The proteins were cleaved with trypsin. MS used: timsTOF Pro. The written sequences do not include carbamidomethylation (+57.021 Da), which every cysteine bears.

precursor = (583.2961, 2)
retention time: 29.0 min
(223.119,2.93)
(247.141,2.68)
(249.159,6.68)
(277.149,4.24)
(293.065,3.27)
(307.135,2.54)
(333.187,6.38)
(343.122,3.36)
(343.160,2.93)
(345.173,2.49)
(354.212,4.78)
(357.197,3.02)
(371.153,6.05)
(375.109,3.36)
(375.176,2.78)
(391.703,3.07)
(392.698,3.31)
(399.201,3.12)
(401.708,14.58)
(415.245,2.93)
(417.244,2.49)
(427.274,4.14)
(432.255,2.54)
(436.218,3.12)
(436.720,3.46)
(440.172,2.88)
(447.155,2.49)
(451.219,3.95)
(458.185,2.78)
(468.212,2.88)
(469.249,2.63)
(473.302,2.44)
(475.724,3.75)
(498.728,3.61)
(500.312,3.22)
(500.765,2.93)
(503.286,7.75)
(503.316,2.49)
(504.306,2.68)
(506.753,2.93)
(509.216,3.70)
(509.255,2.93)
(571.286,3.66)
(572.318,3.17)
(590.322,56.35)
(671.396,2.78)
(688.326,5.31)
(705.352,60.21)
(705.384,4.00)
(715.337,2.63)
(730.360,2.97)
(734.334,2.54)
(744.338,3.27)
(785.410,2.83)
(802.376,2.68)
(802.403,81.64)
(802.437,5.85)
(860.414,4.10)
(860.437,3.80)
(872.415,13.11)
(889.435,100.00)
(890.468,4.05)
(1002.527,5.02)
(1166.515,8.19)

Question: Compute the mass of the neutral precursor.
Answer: In daltons, 1164.578, from (m/z − 1.00728) × 2.

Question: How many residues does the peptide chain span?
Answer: A total of 11 residues.

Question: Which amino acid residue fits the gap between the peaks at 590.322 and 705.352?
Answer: Difference 115.030, in line with aspartate (D) (residue mass 115.027).

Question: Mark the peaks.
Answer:
249.159  a2
333.187  y3
345.173  internal SAVS
371.153  internal PDSA
392.698  y8-H2O²⁺
401.708  y8²⁺
432.255  y4
436.218  y9-H2O²⁺
436.720  y9-H2O²⁺ isotope
503.286  y5
572.318  y6-H2O
590.322  y6
688.326  y7-NH3
705.352  y7
734.334  b7
802.403  y8
872.415  y9-NH3
889.435  y9
1002.527  y10

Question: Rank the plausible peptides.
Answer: YISPDSAVSAR (prob. 99%)

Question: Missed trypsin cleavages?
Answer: No missed sites.